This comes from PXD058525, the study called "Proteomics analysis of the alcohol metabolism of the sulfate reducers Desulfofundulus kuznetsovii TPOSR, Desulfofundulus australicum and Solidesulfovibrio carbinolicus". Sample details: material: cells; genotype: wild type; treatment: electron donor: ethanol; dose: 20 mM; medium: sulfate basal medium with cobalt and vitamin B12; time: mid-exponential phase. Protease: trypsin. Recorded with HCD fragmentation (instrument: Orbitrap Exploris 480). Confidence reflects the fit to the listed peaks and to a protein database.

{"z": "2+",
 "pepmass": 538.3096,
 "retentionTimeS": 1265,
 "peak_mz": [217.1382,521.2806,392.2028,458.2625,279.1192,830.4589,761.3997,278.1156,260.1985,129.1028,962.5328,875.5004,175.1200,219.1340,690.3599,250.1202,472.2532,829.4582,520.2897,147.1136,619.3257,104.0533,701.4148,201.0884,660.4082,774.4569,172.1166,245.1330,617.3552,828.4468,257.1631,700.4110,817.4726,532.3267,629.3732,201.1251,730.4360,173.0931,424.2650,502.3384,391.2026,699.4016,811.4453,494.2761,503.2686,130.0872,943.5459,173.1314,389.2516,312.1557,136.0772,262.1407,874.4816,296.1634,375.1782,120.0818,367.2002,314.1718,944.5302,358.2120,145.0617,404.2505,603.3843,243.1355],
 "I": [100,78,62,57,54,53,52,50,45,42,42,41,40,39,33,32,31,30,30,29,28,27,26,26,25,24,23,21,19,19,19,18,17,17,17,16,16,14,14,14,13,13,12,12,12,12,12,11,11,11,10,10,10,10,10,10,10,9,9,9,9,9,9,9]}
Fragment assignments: y9+ at 962.5328; y8+ at 875.5004; y1+ at 175.1200; y6+ at 660.4082; y7+ at 774.4569; b2+ at 201.1251; y4+ at 502.3384; a2+ at 173.1314; y3+ at 389.2516; y9-H2O+ at 944.5302; y5+ at 603.3843
Best hit: ISTNGTLITR 99%
PTMs: none
Theoretical neutral mass: 1074.6033 Da
Precursor mass error: +1.2 ppm
Matched intensity: 15%
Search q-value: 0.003
Termini: one end was not made by the enzyme
Order taken from the database: I8-T9